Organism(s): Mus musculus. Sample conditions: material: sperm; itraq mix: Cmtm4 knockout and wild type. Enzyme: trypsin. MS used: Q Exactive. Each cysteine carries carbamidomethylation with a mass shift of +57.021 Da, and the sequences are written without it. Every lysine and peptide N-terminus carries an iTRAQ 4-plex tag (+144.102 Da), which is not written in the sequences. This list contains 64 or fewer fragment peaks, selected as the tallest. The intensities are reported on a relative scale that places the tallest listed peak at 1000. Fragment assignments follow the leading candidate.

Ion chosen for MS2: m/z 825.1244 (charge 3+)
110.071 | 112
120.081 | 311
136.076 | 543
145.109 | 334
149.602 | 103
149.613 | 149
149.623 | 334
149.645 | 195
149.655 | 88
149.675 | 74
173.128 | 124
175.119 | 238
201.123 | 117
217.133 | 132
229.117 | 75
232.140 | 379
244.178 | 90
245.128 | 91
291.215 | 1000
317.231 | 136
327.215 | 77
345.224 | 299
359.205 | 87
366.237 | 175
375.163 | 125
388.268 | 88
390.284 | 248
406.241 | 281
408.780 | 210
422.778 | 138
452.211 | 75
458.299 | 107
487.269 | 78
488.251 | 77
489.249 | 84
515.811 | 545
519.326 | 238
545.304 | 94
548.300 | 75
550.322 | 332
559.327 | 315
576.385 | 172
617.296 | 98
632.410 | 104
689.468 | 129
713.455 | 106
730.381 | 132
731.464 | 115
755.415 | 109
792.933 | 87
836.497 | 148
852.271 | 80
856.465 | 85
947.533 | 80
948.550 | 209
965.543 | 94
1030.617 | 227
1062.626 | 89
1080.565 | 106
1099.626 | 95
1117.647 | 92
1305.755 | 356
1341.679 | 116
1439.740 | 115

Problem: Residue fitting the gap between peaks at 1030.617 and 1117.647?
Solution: A difference of 87.030 is observed; it matches serine (S), residue mass 87.032.

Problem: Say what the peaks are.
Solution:
immonium F	120.081
immonium Y	136.076
tag ion	145.109
int. SL-CO	173.128
int. SL	201.123
int. LD	229.117
y1	291.215
b5(2+)	366.237
y2	406.241
b6(2+)	422.778
b7(2+)	458.299
b8(2+)	515.811
y3	519.326
b9-H2O(2+)	550.322
b9(2+)	559.327
y4	632.410
b5-H2O	713.455
b5	731.464
y6	836.497
y7-H2O	947.533
y7	965.543
b8	1030.617
y8	1080.565
b9-H2O	1099.626
b9	1117.647

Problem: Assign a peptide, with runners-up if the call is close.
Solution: KLGGSLADSYLDEGFLLDK - 99%

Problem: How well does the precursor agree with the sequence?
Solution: m/z calculated: 825.1232. Resulting error: +1.5 ppm.